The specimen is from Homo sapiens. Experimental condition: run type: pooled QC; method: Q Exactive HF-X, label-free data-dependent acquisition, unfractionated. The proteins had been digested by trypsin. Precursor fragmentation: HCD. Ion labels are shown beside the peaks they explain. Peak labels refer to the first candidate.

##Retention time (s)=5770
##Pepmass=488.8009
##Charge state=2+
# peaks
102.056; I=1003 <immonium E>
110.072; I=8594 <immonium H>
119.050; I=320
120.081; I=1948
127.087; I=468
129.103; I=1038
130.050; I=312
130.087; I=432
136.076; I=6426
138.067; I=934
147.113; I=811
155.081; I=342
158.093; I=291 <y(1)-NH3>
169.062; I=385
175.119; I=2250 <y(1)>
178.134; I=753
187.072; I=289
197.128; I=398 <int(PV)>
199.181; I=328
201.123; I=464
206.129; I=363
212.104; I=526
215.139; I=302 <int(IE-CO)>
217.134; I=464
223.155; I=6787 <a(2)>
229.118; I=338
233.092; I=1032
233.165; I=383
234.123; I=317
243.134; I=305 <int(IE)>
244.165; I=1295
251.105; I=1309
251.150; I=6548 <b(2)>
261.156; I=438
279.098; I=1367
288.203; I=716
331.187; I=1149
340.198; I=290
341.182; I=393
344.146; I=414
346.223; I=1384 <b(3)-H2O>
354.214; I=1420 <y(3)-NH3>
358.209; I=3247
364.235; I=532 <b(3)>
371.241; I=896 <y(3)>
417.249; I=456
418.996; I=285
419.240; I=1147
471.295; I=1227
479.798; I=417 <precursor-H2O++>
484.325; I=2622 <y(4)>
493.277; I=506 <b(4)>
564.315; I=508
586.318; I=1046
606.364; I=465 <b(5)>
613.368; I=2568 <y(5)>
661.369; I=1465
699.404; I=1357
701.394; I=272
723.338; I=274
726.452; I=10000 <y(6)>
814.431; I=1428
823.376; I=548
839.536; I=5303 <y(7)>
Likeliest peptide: HLIEIPVR
Match confidence: near certain
Alternatives: none
Modified residues: none | Calculated mass: 975.5866 Da | Precursor mass error: +0.7 ppm | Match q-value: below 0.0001 | Protein's organism: Homo sapiens | Neutral mass: 975.587 Da | Order not fixed by the main ion series: P6-V7